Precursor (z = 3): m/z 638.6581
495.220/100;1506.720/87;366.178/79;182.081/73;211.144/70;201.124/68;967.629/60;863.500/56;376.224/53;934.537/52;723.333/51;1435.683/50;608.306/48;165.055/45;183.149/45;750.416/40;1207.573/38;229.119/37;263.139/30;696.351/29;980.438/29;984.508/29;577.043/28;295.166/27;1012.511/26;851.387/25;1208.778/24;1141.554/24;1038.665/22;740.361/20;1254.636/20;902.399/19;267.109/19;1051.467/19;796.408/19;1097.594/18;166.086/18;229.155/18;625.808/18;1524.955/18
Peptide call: DIHELDQEAIDRAILY - confident
Mods: none
Formula: C84H132N22O29
Precursor error: -0.3 ppm
Explained intensity: 55%
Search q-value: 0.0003
From protein: Small ribosomal subunit protein uS9m (mrps-9, P34388)
Location: 70-85
Species: Caenorhabditis elegans
Order taken from the database: D1-I2, D11-R12
Ion assignments:
182.081,y1
295.166,y2
750.416,y6
863.500,y7
934.537,y8
229.119,b2
366.178,b3
495.220,b4
608.306,b5
723.333,b6
851.387,b7
980.438,b8
1051.467,b9
1435.683,b12
1506.720,b13
201.124,a2
267.109,int(HE)

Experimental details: Biological source: Caenorhabditis elegans. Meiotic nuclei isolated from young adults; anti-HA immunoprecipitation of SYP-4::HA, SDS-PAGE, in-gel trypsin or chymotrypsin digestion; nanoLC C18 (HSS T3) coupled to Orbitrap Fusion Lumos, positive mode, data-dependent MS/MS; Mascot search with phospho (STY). Sample conditions: strain: syp-4::ha(ie29); gfp::cosa-1(meIs8); genotype: HA-tagged SYP-4, GFP-tagged COSA-1; material: meiotic nuclei from germline; time: young adult (48 hours after L1); medium: peptone-enriched nematode growth medium with E. coli OP50; treatment: bait: anti-HA antibody (SYP-4::HA); extract: anti-HA immunoprecipitation, in-gel digestion. The proteins were cleaved with chymotrypsin.